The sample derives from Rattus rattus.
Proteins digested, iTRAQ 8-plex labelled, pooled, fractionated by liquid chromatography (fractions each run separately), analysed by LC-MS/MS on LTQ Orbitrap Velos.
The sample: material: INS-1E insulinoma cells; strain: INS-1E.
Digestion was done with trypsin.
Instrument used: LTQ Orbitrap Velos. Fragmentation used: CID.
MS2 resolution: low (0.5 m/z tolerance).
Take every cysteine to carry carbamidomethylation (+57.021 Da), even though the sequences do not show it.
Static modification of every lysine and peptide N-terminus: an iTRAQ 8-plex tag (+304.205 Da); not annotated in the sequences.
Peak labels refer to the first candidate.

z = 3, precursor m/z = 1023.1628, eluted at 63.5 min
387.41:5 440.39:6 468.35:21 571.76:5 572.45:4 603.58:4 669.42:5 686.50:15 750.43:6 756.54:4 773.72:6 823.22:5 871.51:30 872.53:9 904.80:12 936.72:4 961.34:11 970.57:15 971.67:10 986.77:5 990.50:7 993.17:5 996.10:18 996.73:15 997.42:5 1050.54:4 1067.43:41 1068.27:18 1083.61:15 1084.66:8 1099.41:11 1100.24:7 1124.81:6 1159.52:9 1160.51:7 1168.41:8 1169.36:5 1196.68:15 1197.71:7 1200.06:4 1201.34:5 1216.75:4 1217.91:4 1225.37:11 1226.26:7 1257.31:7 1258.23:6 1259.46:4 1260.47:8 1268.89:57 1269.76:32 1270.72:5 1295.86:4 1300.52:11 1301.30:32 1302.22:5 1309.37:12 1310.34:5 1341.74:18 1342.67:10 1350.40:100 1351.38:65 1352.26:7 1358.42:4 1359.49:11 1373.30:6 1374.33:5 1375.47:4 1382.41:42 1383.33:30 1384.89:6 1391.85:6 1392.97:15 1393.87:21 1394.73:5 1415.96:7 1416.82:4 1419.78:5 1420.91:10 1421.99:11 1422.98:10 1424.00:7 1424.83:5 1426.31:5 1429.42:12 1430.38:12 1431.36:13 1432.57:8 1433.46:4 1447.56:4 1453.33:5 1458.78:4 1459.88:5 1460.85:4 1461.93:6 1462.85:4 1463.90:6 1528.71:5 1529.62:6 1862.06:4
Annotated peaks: 387.41 is y3, 468.35 is b1, 669.42 is b3, 750.43 is y6, 756.54 is b4, 871.51 is b5, 872.53 is b5 isotope, 936.72 is y16++, 970.57 is b6, 971.67 is b6 isotope, 993.17 is y17++, 1050.54 is y9, 1083.61 is b7, 1084.66 is b7 isotope, 1099.41 is y19++, 1159.52 is b18++, 1196.68 is b8, 1197.71 is b8 isotope, 1200.06 is y21++, 1257.31 is y22++, 1300.52 is y23++, 1458.78 is b10, 1862.06 is b14
ID: YSNSDVIIYVGCGERGNEM(ox)SEVLR [near certain, 99%]
Mods: oxidation on M19
Molecular formula: C122[13C]7H207N36[15N]O45S2
Calculated monoisotopic mass: 3066.4693 Da
Mass error: -0.9 ppm
Intensity explained: 19%
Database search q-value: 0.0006
Precursor neutral mass: 3066.467 Da
Stretches of unproven order: Y9-V10, G11-E14, G16-E18, M19-E21, V22-R24